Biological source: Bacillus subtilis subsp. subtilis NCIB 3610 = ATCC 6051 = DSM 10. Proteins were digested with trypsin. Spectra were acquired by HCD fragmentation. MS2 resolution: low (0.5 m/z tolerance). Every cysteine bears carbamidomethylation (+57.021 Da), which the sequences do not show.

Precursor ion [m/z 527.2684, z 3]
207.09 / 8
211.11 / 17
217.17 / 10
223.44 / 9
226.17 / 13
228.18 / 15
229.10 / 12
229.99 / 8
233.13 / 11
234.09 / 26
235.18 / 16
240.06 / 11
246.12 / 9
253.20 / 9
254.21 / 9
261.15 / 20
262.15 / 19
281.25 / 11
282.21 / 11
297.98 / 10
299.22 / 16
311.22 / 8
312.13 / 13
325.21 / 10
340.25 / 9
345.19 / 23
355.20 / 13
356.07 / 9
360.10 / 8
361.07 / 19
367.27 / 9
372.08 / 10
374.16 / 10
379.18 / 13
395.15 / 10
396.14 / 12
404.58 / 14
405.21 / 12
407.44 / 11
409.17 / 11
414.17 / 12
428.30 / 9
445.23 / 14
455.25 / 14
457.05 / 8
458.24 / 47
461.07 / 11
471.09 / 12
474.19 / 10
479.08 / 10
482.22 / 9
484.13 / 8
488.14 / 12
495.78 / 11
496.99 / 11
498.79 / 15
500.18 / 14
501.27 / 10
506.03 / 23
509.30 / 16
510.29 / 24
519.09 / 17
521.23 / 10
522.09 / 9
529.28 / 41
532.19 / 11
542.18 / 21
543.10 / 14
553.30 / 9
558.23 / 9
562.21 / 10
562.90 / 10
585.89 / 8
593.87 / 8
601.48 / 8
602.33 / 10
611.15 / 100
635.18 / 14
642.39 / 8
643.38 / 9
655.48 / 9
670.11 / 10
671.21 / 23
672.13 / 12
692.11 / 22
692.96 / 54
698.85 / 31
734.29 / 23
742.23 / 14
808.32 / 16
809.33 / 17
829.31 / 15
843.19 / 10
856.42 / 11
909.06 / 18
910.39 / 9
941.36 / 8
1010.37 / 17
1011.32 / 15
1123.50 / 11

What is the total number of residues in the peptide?
Residue count: 13.

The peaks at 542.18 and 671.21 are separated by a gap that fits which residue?
The residue mass of glutamate (E) is 129.04, which matches the gap of 129.03.

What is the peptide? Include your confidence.
  PVYPLTTHEYGFR, probability 99%

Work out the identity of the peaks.
ion	m/z
y10++	611.15
y5	671.21
y4	542.18
y3-H2O	361.07
y8	1010.37
y6	808.32
y6++	404.58
y7++ or b8++	455.25
y3	379.18
y5 isotope	672.13
y9	1123.50
y9++	562.21
b4	457.05
b3	360.10

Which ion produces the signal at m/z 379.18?
It is y3 at m/z 379.18: the last 3 residues (GFR), charge 1+.

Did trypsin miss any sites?
No, none.

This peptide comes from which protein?
Putative cysteine desulfurase NifS (nifS, P38033), residues 220 to 232.